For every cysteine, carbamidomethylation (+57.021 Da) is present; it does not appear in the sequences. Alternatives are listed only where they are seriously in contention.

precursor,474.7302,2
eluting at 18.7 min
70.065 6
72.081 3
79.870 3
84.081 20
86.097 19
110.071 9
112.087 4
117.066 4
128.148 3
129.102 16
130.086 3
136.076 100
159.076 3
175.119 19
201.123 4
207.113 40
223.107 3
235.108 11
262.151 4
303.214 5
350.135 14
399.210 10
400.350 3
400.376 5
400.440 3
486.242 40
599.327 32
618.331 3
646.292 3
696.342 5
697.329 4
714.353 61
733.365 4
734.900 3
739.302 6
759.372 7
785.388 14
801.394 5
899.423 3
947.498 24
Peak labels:
| m/z | ion |
|---|---|
| 136.076 | Y immonium |
| 714.353 | y6 |
| 486.242 | y4 |
| 207.113 | a2 |
| 599.327 | y5 |
| 175.119 | y1 |
| 86.097 | L/I immonium |
| 785.388 | y7 |
| 350.135 | b3 |
| 235.108 | b2 |
| 399.210 | y3 |
| 110.071 | H immonium |
| 696.342 | y6-18 |
| 262.151 | y2 |
| 201.123 | internal-LS |
| 697.329 | y6-17 |
| 112.087 | R-17 immonium |
Putative IDs:
- YADLSHSR [0.99]
Calculated monoisotopic mass: 947.4461 Da
Precursor mass error: -0.3 ppm
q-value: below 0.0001
From protein: arginine--tRNA ligase (A0A3Q0KM63)
Location: 308-315
Precursor neutral mass: 947.446 Da

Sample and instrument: The sample originates from Schistosoma mansoni. Experimental condition: material: esophageal fragment; time: adult, 45 days after mouse infection. The proteins had been digested by trypsin.